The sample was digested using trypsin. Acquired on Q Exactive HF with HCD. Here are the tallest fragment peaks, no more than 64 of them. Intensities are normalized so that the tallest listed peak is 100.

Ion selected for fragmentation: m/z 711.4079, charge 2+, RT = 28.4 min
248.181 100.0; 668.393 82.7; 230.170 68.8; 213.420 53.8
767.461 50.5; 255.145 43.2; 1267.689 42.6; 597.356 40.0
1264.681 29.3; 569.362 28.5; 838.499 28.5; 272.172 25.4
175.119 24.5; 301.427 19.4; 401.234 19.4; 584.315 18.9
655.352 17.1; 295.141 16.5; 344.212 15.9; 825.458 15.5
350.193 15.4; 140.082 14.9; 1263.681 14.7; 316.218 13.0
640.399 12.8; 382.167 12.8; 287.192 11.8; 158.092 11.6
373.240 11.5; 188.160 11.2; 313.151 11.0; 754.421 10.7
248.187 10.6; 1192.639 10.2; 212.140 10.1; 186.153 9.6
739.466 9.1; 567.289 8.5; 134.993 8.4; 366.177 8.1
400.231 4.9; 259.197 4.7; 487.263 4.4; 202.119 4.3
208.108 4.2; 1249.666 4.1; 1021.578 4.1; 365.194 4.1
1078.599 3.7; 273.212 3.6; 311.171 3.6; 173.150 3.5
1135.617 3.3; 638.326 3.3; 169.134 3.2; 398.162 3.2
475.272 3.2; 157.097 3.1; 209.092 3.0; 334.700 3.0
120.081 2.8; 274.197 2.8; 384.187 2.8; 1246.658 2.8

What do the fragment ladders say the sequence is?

Since the precursor at m/z 711.4079 has charge 2+, its neutral mass is 1420.801 Da.

y series, read from the C-terminus, starting from water plus a proton (19.018):
y1 175.119: +156.101 = R
y2 272.172: +97.053 = P
y3 400.231: +128.059 = Q
y4 487.263: +87.032 = S
y5 584.315: +97.052 = P
y6 655.352: +71.037 = A
y7 754.421: +99.069 = V
y8 825.458: +71.037 = A
y10 1021.578: +196.120 = maybe P + V; order not shown
y11 1078.599: +57.021 = G
y12 1135.617: +57.018 = G
Taking the last y ion from MH+ leaves 286.19 = G with the terminal +229.16

Start at 1.007 (a proton) and follow the b series from the N-terminus:
b1 287.192: +286.185 = G with the terminal +229.16
b2 344.212: +57.020 = G
b3 401.234: +57.022 = G
b5 597.356: +196.122 = maybe P + V; order not shown
b6 668.393: +71.037 = A
b7 767.461: +99.068 = V
b8 838.499: +71.038 = A

Result: [TMT6plex]-GGG(196.122 Da)AVAPSQPR, incomplete where a mass is shown.

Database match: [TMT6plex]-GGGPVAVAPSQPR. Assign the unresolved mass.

The gap of 196.122 is PV, calculated 196.121.
Total: 1420.799 Da calculated, 1420.801 Da from the precursor.

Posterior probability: 99%
Assignments:
ion	m/z
b6	668.393
cleaved tag	230.170
b7	767.461
y2-NH3	255.145
b5	597.356
a5	569.362
b8	838.499
y2	272.172
y1	175.119
b3	401.234
y5	584.315
y6	655.352
int PSQ-H2O	295.141
b2	344.212
y8	825.458
a2	316.218
a6	640.399
b1	287.192
y1-NH3	158.092
a3	373.240
int PSQ	313.151
y7	754.421
a7	739.466
y5-NH3	567.289
y3	400.231
a1	259.197
y4	487.263
y10	1021.578
y11	1078.599
int GGPV	311.171
y12	1135.617
y6-NH3	638.326
int APSQ	384.187